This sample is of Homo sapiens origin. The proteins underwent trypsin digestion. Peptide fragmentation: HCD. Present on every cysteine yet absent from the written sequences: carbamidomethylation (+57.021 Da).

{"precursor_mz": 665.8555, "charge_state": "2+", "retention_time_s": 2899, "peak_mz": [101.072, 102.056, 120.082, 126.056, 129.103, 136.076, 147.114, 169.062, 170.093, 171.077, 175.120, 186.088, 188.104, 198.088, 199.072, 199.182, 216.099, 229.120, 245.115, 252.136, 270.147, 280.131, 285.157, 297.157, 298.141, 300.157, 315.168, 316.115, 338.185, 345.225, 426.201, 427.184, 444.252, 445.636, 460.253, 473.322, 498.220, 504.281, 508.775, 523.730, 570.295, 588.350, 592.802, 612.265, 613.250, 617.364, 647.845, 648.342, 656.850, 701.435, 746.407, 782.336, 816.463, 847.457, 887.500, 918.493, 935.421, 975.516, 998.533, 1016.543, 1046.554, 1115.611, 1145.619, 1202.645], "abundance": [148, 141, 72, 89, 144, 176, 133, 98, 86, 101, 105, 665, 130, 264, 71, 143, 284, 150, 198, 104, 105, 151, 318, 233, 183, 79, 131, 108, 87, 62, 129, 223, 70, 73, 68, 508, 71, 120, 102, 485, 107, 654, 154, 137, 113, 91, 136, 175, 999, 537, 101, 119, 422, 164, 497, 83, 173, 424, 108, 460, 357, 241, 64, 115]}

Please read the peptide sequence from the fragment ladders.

The 2+ precursor at m/z 665.8555 corresponds to a neutral mass of 1329.696 Da.

y ions in order from the C-terminus, measured from water plus a proton (19.018):
y1 147.114: +128.096 = K
y? 473.322: +326.208 = residues left unassigned
y? 588.350: +115.028 = possibly D
y? 701.435: +113.085 = L/I
y? 816.463: +115.028 = D
y? 887.500: +71.037 = A
y? 1016.543: +129.043 = E
y? 1115.611: +99.068 = V
y? 1202.645: +87.034 = S
From the last y ion to the intact peptide (MH+): 128.06 = Q

b series, read from the N-terminus, starting from a proton (1.007):
b2 216.099: +215.092 = possibly N + T, or Q + S
b3 315.168: +99.069 = V

Putting the steps together: QSVEADL(115.028 Da)(326.208 Da)K. This is not a full sequence. I and L are not distinguished.

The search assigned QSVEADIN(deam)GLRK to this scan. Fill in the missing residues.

N(deam) accounts for the 115.028 gap (calc. 115.027).
GLR accounts for the 326.208 gap (calc. 326.207).
The peptide's calculated mass is 1329.689 Da.

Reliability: 99%
Identified fragments: 101.072 = a1 | 102.056 = immonium E | 129.103 = y1-H2O | 147.114 = y1 | 188.104 = a2 | 198.088 = b2-H2O | 199.072 = b2-NH3 | 216.099 = b2 | 229.120 = int VE | 297.157 = b3-H2O | 298.141 = b3-NH3 | 300.157 = int VEA | 315.168 = b3 | 316.115 = int EAD | 426.201 = b4-H2O | 427.184 = b4-NH3 | 444.252 = y8(2+) | 473.322 = y4 | 498.220 = b5-NH3 | 508.775 = y9(2+) | 588.350 = y5 | 592.802 = b11(2+) | 612.265 = b6-H2O | 613.250 = b6-NH3 | 656.850 = precursor-H2O(2+) | 701.435 = y6 | 816.463 = y7 | 887.500 = y8 | 998.533 = y9-H2O | 1016.543 = y9 | 1115.611 = y10 | 1202.645 = y11